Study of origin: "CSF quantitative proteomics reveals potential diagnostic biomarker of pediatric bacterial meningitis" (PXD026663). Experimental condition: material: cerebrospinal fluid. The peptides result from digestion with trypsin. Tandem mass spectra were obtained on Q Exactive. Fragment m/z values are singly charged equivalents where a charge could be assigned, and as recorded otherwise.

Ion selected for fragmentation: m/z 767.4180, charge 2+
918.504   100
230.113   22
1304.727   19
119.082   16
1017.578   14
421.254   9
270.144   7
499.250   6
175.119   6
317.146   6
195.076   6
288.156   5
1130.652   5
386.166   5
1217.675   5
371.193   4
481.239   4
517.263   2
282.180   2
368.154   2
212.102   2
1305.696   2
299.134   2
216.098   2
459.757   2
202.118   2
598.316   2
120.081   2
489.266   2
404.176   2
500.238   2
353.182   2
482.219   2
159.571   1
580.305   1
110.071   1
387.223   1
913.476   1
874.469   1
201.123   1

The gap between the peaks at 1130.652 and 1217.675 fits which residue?
Measured gap 87.023 versus residue mass 87.032: a match to serine (S).

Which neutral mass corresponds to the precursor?
1532.821 Da, calculated as (m/z − 1.00728) × 2.

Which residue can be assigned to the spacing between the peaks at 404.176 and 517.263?
That is a gap of 113.087, so it matches leucine or isoleucine (L/I) (residue mass 113.084).

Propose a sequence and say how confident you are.
TQSSLVPALTDFVR 99%

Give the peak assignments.
120.081 is imm F, 175.119 is y1, 201.123 is int. SL, 202.118 is a2, 212.102 is b2-H2O, 216.098 is int. QS, 230.113 is b2, 270.144 is int. SSL-H2O, 282.180 is int. PAL, 288.156 is int. SSL, 299.134 is b3-H2O, 317.146 is b3, 386.166 is b4-H2O, 387.223 is int. SSLV, 404.176 is b4, 421.254 is y3, 459.757 is y8 2+, 489.266 is a5, 499.250 is b5-H2O, 500.238 is b5-NH3, 517.263 is b5, 598.316 is b6-H2O, 918.504 is y8, 1017.578 is y9, 1130.652 is y10, 1217.675 is y11, 1304.727 is y12

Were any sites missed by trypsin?
None.

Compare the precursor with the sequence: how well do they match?
Theoretical m/z = 767.4172, thus error = +1.0 ppm.

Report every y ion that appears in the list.
y1, y3, y8, y9, y10, y11 and y12.

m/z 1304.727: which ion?
m/z 1304.727 is due to y12, that is, the last 12 residues (SSLVPALTDFVR), charge 1+.